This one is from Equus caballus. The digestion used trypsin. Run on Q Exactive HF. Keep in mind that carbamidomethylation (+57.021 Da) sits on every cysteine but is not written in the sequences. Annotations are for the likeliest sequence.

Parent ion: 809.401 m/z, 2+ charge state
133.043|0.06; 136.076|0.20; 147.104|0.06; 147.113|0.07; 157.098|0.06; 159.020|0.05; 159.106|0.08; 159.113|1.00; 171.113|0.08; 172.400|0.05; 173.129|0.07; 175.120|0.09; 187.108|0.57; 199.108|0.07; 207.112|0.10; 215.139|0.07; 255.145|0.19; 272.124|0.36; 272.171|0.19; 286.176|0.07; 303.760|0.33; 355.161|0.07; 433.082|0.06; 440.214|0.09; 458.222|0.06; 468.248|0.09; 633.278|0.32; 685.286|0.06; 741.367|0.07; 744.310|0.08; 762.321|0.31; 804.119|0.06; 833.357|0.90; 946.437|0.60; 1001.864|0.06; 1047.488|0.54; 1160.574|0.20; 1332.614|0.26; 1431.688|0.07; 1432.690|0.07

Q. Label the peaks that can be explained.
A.
mz,ion
133.043,Imm-C(cam)
157.098,int VG
159.113,a2
175.120,y1
187.108,b2
215.139,int LT
255.145,y2-NH3
272.124,int VGD
272.171,y2
286.176,b3
440.214,b5-H2O
458.222,b5
633.278,y5
744.310,y6-H2O
762.321,y6
833.357,y7
946.437,y8
1047.488,y9
1160.574,y10
1332.614,y12
1431.688,y13
1432.690,y13 isotope

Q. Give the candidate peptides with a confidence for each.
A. SVVGDLTIAESNCPR - almost certain, 99%

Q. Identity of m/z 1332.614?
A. The m/z 1332.614 peak is y12, meaning the last 12 residues (GDLTIAESNCPR), charge 1+.

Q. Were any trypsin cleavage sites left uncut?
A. None present.